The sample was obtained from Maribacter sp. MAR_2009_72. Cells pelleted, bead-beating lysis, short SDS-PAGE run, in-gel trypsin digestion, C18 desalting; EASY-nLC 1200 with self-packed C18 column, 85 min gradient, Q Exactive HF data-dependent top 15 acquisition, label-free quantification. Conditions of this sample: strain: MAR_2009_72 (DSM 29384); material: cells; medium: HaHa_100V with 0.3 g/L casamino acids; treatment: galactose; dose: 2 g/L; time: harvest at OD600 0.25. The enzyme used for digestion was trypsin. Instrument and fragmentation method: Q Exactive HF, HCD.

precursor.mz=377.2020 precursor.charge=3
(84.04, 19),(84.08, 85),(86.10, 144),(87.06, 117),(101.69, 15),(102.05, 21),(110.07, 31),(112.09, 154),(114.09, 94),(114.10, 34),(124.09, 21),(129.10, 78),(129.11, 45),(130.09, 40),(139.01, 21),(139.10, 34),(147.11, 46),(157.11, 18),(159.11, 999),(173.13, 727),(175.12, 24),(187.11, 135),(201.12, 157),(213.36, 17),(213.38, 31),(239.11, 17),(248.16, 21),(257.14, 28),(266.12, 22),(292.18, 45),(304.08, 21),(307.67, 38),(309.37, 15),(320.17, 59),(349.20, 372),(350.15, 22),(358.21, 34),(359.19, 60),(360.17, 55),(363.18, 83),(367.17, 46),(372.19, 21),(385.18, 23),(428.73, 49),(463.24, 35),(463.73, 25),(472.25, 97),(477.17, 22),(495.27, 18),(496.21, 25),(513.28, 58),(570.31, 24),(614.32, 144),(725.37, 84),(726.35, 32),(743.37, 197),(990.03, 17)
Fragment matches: 159.11 (a2); 173.13 (int SL-CO); 743.37 (y6); 201.12 (int SL); 86.10 (immonium L/I); 614.32 (y5); 187.11 (b2); 472.25 (y8++); 84.08 (immonium K-NH3); 725.37 (y6-H2O); 363.18 (y6-H2O++); 129.10 (y1-H2O); 359.19 (y3-NH3); 513.28 (y4); 428.73 (y7++); 367.17 (int THQ); 147.11 (y1); 130.09 (y1-NH3); 307.67 (y5++); 463.24 (y8-H2O++); 358.21 (y3-H2O); 726.35 (y6-NH3); 110.07 (immonium H); 257.14 (y4++); 496.21 (int ETHQ); 463.73 (y8-NH3++); 266.12 (int HQ); 372.19 (y6++); 102.05 (immonium E); 248.16 (y2); 84.04 (immonium E-H2O); 495.27 (y4-H2O)
Interpretation: SVSLETHQTK
Posterior probability: 0.90
Modified residues: none
Mass error: +5.9 ppm